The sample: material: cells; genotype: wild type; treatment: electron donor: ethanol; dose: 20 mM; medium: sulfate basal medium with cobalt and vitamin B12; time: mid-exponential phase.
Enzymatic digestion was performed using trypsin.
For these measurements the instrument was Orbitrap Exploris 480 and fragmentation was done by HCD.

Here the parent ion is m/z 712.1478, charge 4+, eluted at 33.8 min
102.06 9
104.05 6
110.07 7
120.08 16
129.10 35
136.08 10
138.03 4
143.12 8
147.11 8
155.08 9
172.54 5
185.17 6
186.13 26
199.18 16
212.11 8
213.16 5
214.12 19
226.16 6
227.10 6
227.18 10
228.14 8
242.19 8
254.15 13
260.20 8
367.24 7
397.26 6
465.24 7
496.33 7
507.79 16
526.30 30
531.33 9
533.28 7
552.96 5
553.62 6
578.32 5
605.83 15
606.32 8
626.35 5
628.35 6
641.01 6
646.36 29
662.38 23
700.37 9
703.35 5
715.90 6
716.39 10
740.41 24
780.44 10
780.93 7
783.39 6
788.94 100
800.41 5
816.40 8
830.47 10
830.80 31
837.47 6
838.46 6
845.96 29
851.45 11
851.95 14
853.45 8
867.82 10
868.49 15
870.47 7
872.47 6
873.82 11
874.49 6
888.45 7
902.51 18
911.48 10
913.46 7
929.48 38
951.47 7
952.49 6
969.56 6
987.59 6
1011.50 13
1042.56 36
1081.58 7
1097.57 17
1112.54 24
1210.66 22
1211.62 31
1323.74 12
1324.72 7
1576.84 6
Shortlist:
  LKAAFDPEGILNPGVILNDDKEVHLK | 99%
Modifications: none
Mass error: +8.3 ppm
Matched intensity: 62%
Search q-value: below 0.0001
Source protein: D-lactate dehydrogenase (cytochrome) (C3Y92_11995, A0A4P6HL31)
Residues: 510-535
Measured neutral mass: 2844.562 Da
Stretches of unproven order: A3-F5, P7-E8, G14-V15, N18-D19, D20-E22
Explained peaks:
147.11	y1
260.20	y2
397.26	y3
496.33	y4
868.49	y7
1097.57	y9
1210.66	y10
605.83	y10++
1323.74	y11
662.38	y11++
740.41	y13++
788.94	y14++
526.30	y14+++
845.96	y15++
902.51	y16++
911.48	y25+++
242.19	b2
531.33	b5
646.36	b6
872.47	b8
929.48	b9
465.24	b9++
1042.56	b10
578.32	b11++
129.10	y1-H2O
851.45	y7-NH3
780.44	y14-NH3++
837.47	y15-NH3++
367.24	b4-NH3
628.35	b6-H2O
626.35	b12-H2O++
155.08	int PG
185.17	int VI-CO
199.18	int IL-CO
212.11	int NP
213.16	int VI
227.10	int PE
227.18	int IL
228.14	int LN
254.15	int PGV
102.06	immonium E
110.07	immonium H
120.08	immonium F